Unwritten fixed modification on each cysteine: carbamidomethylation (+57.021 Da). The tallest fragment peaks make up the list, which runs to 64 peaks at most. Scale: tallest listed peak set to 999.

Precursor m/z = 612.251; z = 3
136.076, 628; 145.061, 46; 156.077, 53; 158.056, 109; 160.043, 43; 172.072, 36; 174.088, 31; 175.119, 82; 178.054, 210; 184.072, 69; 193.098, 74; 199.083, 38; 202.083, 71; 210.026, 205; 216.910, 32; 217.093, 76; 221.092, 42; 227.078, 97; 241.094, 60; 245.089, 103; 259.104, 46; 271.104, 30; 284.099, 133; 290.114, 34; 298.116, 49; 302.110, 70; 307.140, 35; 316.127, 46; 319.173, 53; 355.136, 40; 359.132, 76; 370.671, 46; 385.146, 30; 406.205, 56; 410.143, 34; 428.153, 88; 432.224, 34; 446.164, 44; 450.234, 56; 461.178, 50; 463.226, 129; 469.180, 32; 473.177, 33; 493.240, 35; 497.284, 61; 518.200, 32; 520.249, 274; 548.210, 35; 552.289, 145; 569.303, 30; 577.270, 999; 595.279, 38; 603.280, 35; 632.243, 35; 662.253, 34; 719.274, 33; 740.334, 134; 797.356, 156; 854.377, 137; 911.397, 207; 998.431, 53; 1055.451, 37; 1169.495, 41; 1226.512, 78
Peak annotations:
ion	m/z
y1 +R	175.119
y3 +GS	319.173
y4 +S	406.205
y5 +G	463.226
y6 +G	520.249
y7 +G	577.270
y8 +Y	740.334
y8(2+)	370.671
y9 +G	797.356
y10 +G	854.377
y11 +G	911.397
y12 +S	998.431
y13 +G	1055.451
y15 +GG	1169.495
y16 +G	1226.512
b2 +[Carbamyl]-GG	158.056
b3 +S	245.089
b4 +G	302.110
b5 +G	359.132
b6 +S	446.164
b3-18	227.078
b4-18	284.099
b6-18	428.153
a3	217.093
internal GS	145.061
internal GGG	172.072
internal GSG-18	184.072
internal YG-28	193.098
internal GSG	202.083
internal YG	221.092
internal GSGG	259.104
Imm-Y	136.076
Possible sequences: {"[Carbamyl]-GGSGGSYGGGGSGGGYGGGSGSR": 0.80}

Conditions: Organism of origin: Candidatus Nitrospira inopinata. Peptides were produced with trypsin as the protease. Mass spectrometer Q Exactive HF, fragmentation HCD.